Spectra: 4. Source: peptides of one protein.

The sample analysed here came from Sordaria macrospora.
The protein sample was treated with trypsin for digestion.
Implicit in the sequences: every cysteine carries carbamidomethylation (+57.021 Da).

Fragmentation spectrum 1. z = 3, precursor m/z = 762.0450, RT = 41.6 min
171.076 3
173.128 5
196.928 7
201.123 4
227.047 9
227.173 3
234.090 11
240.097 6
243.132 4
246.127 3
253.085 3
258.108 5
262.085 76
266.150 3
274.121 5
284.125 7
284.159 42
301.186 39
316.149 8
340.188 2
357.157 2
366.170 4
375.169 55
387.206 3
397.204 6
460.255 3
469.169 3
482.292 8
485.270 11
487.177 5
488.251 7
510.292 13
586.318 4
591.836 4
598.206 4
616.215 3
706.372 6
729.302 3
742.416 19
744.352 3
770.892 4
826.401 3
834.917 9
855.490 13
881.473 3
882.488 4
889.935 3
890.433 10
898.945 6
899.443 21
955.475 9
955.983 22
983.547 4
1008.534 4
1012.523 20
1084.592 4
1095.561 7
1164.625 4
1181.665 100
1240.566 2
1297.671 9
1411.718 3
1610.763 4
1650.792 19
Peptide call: TCLLEQENDPTQLRTPSPGK [very strong, 99%]
Fragment assignments:
171.076 3 ?
173.128 5 ?
196.928 7 ?
201.123 4 ?
227.047 9 ?
227.173 3 int(LL)
234.090 11 a(2)
240.097 6 int(EQ-H2O)
243.132 4 int(LE)
246.127 3 int(CL-CO)
253.085 3 ?
258.108 5 int(EQ)
262.085 76 b(2)
266.150 3 ?
274.121 5 int(CL)
284.125 7 ?
284.159 42 y(3)-NH3
301.186 39 y(3)
316.149 8 ?
340.188 2 ?
357.157 2 b(3)-H2O
366.170 4 ?
375.169 55 b(3)
387.206 3 int(CLL)
397.204 6 ?
460.255 3 a(4)
469.169 3 ?
482.292 8 ?
485.270 11 y(5)
487.177 5 int(QEND)
488.251 7 b(4)
510.292 13 ?
586.318 4 y(6)
591.836 4 ?
598.206 4 ?
616.215 3 ?
706.372 6 ?
729.302 3 ?
742.416 19 y(7)
744.352 3 ?
770.892 4 ?
826.401 3 ?
834.917 9 ?
855.490 13 y(8)
881.473 3 ?
882.488 4 ?
889.935 3 y(16)-H2O^2+
890.433 10 y(16)-NH3^2+
898.945 6 y(16)^2+
899.443 21 ?
955.475 9 y(17)^2+
955.983 22 ?
983.547 4 y(9)
1008.534 4 ?
1012.523 20 ?
1084.592 4 y(10)
1095.561 7 ?
1164.625 4 y(11)-NH3
1181.665 100 y(11)
1240.566 2 ?
1297.671 9 ?
1411.718 3 ?
1610.763 4 ?
1650.792 19 y(15)-NH3

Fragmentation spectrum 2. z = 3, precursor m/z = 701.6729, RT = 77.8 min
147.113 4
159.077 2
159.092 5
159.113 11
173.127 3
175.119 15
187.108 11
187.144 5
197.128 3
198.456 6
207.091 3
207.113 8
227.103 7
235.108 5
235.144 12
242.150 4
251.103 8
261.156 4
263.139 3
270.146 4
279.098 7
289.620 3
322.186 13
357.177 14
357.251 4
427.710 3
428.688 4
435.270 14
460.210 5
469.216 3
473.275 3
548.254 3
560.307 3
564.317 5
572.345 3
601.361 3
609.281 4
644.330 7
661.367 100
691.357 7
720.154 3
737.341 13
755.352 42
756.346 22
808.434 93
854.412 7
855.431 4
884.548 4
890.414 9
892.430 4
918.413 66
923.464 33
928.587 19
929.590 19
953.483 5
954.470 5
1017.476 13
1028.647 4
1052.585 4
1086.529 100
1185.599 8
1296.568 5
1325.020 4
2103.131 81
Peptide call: AHLM[Oxidation]GTQYVYDFPELFR [very strong, 99%]
Fragment assignments:
147.113 4 ?
159.077 2 int(GT)
159.092 5 ?
159.113 11 ?
173.127 3 ?
175.119 15 y(1)
187.108 11 ?
187.144 5 ?
197.128 3 ?
198.456 6 ?
207.091 3 ?
207.113 8 ?
227.103 7 int(PE)
235.108 5 ?
235.144 12 int(YV-CO)
242.150 4 ?
251.103 8 int(YD-CO)
261.156 4 ?
263.139 3 int(YV)
270.146 4 ?
279.098 7 int(YD)
289.620 3 ?
322.186 13 b(3)
357.177 14 ?
357.251 4 ?
427.710 3 ?
428.688 4 ?
435.270 14 y(3)
460.210 5 ?
469.216 3 b(4)
473.275 3 ?
548.254 3 ?
560.307 3 ?
564.317 5 y(4)
572.345 3 ?
601.361 3 ?
609.281 4 b(6)-H2O
644.330 7 y(5)-NH3
661.367 100 y(5)
691.357 7 b(7)-CH4SO
720.154 3 ?
737.341 13 b(7)-H2O
755.352 42 b(7)
756.346 22 ?
808.434 93 y(6)
854.412 7 b(8)-CH4SO
855.431 4 ?
884.548 4 ?
890.414 9 a(8)
892.430 4 ?
918.413 66 b(8)
923.464 33 y(7)
928.587 19 ?
929.590 19 ?
953.483 5 b(9)-CH4SO
954.470 5 ?
1017.476 13 b(9)
1028.647 4 ?
1052.585 4 ?
1086.529 100 y(8)
1185.599 8 y(9)
1296.568 5 ?
1325.020 4 ?
2103.131 81 ?

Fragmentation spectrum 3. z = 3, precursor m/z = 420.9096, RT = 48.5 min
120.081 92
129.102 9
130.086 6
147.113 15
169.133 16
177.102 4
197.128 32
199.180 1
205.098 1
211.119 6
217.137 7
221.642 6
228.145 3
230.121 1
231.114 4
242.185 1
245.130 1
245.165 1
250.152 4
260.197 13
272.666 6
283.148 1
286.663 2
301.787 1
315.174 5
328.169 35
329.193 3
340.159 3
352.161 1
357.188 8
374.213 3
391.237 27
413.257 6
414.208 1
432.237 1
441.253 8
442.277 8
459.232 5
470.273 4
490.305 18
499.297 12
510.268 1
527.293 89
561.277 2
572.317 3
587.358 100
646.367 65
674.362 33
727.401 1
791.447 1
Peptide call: AREIGFPVMIK [very strong, 99%]
Fragment assignments:
120.081 92 imm. F
129.102 9 y(1)-H2O
130.086 6 y(1)-NH3
147.113 15 y(1)
169.133 16 int(PV-CO)
177.102 4 int(GF-CO)
197.128 32 int(PV)
199.180 1 ?
205.098 1 int(GF)
211.119 6 b(2)-NH3
217.137 7 ?
221.642 6 ?
228.145 3 b(2)
230.121 1 ?
231.114 4 int(VM)
242.185 1 y(2)-H2O
245.130 1 int(FP)
245.165 1 ?
250.152 4 ?
260.197 13 y(2)
272.666 6 ?
283.148 1 ?
286.663 2 ?
301.787 1 ?
315.174 5 ?
328.169 35 int(PVM)
329.193 3 a(3)
340.159 3 b(3)-NH3
352.161 1 ?
357.188 8 b(3)
374.213 3 y(3)-NH3
391.237 27 y(3)
413.257 6 ?
414.208 1 ?
432.237 1 ?
441.253 8 int(PVMI)
442.277 8 a(4)
459.232 5 ?
470.273 4 b(4)
490.305 18 y(4)
499.297 12 a(5)
510.268 1 b(5)-NH3
527.293 89 b(5)
561.277 2 ?
572.317 3 ?
587.358 100 y(5)
646.367 65 a(6)
674.362 33 b(6)
727.401 1 ?
791.447 1 y(7)

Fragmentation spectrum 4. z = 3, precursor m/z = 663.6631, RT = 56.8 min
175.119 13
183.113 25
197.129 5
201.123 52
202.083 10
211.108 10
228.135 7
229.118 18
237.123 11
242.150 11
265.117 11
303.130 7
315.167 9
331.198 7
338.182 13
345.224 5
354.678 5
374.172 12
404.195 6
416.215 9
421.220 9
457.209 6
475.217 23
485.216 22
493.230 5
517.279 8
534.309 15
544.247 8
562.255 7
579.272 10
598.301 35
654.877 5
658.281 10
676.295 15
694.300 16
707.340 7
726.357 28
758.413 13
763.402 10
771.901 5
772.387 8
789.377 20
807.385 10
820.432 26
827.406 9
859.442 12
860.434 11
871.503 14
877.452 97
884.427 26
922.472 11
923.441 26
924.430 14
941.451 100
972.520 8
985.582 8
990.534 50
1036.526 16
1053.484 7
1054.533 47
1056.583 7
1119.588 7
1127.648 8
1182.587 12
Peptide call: EVYTSNLQLGGTQIM[Oxidation]YR [very strong, 99%]
Fragment assignments:
175.119 13 y(1)
183.113 25 ?
197.129 5 ?
201.123 52 a(2)
202.083 10 int(SN)
211.108 10 b(2)-H2O
228.135 7 int(NL)
229.118 18 b(2)
237.123 11 int(YT-CO)
242.150 11 int(LQ)
265.117 11 int(YT)
303.130 7 int(TSN)
315.167 9 int(SNL)
331.198 7 ?
338.182 13 y(2)
345.224 5 ?
354.678 5 ?
374.172 12 b(3)-H2O
404.195 6 ?
416.215 9 int(TSNL)
421.220 9 y(3)-CH4SO
457.209 6 ?
475.217 23 b(4)-H2O
485.216 22 y(3)
493.230 5 b(4)
517.279 8 ?
534.309 15 ?
544.247 8 ?
562.255 7 b(5)-H2O
579.272 10 ?
598.301 35 y(4)
654.877 5 ?
658.281 10 ?
676.295 15 b(6)-H2O
694.300 16 b(6)
707.340 7 ?
726.357 28 y(5)
758.413 13 ?
763.402 10 y(6)-CH4SO
771.901 5 ?
772.387 8 ?
789.377 20 b(7)-H2O
807.385 10 b(7)
820.432 26 y(7)-CH4SO
827.406 9 y(6)
859.442 12 ?
860.434 11 ?
871.503 14 ?
877.452 97 y(8)-CH4SO
884.427 26 y(7)
922.472 11 ?
923.441 26 y(8)-H2O
924.430 14 y(8)-NH3
941.451 100 y(8)
972.520 8 ?
985.582 8 ?
990.534 50 y(9)-CH4SO
1036.526 16 y(9)-H2O
1053.484 7 ?
1054.533 47 y(9)
1056.583 7 ?
1119.588 7 ?
1127.648 8 ?
1182.587 12 y(10)

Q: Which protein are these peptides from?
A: Biotin carboxylase (SMACR_09567, A0A8S8ZG96).